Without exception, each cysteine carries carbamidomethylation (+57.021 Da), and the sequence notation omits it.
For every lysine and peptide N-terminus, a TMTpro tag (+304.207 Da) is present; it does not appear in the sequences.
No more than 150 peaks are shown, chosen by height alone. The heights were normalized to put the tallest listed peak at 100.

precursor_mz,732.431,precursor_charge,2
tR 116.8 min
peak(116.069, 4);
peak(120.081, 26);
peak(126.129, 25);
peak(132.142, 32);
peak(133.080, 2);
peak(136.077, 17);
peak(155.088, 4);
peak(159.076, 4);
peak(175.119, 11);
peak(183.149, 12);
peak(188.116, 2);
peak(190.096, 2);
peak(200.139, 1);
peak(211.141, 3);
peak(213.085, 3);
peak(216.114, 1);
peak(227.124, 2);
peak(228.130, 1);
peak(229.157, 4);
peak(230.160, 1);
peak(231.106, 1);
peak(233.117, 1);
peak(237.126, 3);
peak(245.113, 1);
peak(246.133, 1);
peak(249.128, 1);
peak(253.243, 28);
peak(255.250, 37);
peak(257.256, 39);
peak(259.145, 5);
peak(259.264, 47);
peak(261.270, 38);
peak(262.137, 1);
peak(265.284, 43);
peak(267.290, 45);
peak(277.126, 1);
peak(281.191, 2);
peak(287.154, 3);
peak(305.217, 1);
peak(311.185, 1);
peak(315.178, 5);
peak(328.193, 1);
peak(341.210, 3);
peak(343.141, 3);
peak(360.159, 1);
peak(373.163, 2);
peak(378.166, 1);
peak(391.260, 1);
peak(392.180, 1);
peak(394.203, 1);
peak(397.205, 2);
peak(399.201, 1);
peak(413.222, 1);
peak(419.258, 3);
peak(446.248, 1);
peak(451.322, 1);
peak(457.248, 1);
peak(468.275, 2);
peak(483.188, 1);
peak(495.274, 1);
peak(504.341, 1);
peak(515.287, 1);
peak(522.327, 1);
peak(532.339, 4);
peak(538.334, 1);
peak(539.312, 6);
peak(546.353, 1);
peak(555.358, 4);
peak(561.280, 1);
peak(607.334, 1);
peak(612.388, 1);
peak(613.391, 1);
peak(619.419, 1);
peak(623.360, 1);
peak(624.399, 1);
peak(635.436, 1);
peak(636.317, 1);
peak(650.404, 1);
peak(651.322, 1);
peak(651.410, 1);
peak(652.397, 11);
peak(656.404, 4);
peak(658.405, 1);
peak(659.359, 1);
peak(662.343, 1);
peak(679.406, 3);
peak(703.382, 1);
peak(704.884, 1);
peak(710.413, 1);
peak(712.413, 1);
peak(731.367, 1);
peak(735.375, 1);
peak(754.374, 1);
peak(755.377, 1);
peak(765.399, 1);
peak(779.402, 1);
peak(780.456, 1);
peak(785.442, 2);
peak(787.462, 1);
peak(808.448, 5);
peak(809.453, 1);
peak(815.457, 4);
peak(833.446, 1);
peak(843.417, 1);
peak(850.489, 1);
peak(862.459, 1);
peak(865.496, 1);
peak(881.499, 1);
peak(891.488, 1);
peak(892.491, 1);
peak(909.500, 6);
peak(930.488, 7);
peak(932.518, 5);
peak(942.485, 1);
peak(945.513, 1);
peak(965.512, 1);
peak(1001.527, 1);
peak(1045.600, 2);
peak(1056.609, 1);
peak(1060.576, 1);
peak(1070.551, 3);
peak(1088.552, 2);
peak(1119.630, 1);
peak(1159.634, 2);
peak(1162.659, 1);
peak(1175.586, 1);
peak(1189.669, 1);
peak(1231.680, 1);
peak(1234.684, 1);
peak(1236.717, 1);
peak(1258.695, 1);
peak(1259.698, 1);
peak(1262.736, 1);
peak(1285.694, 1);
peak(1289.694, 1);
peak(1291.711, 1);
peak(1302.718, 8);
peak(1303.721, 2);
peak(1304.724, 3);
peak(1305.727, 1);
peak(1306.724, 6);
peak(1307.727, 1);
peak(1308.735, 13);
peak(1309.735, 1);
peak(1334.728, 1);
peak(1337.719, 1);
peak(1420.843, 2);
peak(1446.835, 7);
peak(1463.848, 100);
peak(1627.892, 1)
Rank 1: NIFETPIVAR
Reliability: very likely, 90%
Not ruled out: none
Precursor neutral mass: 1462.847 Da; Residues the ladder does not order: P6-I7, V8-A9
Fragment matches:
| m/z | ion |
|---|---|
| 175.119 | y1 +R |
| 555.358 | y5 |
| 656.404 | y6 +T |
| 785.442 | y7 +E |
| 932.518 | y8 +F |
| 1045.600 | y9 +I |
| 419.258 | b1 +N |
| 532.339 | b2 +I |
| 679.406 | b3 +F |
| 808.448 | b4 +E |
| 909.500 | b5 +T |
| 1119.630 | b7 +PI |
| 328.193 | y3-NH3 |
| 538.334 | y5-NH3 |
| 891.488 | b5-H2O |
| 391.260 | a1 |
| 504.341 | a2 |
| 651.410 | a3 |
| 780.456 | a4 |
| 881.499 | a5 |
| 1463.848 | precursor |
| 120.081 | immonium F |
| 126.129 | tag reporter |
| 132.142 | tag reporter |
| 809.453 | b4 13C |
| 892.491 | b5-H2O 13C |

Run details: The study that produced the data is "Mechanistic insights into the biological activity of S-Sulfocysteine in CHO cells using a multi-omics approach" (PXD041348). Sampled organism(s): Cricetulus griseus. Sample conditions: run type: fraction series; strain: CHO-K1 GS; material: cells; extract: tryptic peptides, high pH reversed-phase fraction; fraction: fraction 3. Proteins were subjected to digestion with trypsin. Instrument | timsTOF Pro.